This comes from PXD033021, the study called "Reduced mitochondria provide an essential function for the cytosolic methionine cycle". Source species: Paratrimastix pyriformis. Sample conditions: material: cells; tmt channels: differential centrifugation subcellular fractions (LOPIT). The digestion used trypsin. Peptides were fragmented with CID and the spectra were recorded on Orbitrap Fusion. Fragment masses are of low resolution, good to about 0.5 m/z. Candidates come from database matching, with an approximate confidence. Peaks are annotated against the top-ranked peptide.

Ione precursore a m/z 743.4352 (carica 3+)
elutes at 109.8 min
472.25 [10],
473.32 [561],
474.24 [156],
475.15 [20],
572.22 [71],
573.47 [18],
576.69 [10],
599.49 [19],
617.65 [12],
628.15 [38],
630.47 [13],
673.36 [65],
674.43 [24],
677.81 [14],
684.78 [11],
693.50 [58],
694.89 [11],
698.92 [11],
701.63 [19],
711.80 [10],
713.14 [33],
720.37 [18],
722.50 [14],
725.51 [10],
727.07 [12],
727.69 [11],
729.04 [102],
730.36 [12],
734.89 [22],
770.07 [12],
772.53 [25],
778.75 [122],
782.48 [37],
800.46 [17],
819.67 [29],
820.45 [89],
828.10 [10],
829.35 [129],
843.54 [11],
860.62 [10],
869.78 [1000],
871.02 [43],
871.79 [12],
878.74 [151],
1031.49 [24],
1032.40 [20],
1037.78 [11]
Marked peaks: y(2) +PK[TMT6plex] (473.32), y(3) +V (572.22), y(4) +T (673.36), y(5) +V (772.53), b(9) (1031.49), b(13)++ (693.50), b(14)++ +A (729.04), b(15)++ +V (778.75), b(16)++ +T (829.35), b(17)++ +V (878.74), b(6)-H2O (782.48), b(17)-H2O++ (869.78), y(2) iso1 (474.24), y(4) iso1 (674.43)
Potential peptides: {"[TMT6plex]-EGVITASGSPSGLAVTVPK[TMT6plex]": "99%"}
Modifications: a TMT 6/10/11-plex tag on the N-terminus and a TMT 6/10/11-plex tag on K19; Formula: C93[13C]8H172N22[15N]2O31; Precursor mass error: +0.4 ppm; Intensity explained: 80%; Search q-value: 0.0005; Protein match: Cell wall regulatory locus protein (PAPYR_3051, A0ABQ8UNN9); Taxon: Paratrimastix pyriformis; Neutral mass: 2227.284 Da; Residues whose order the peaks leave open: E1-S9, P10-L13, P18-K19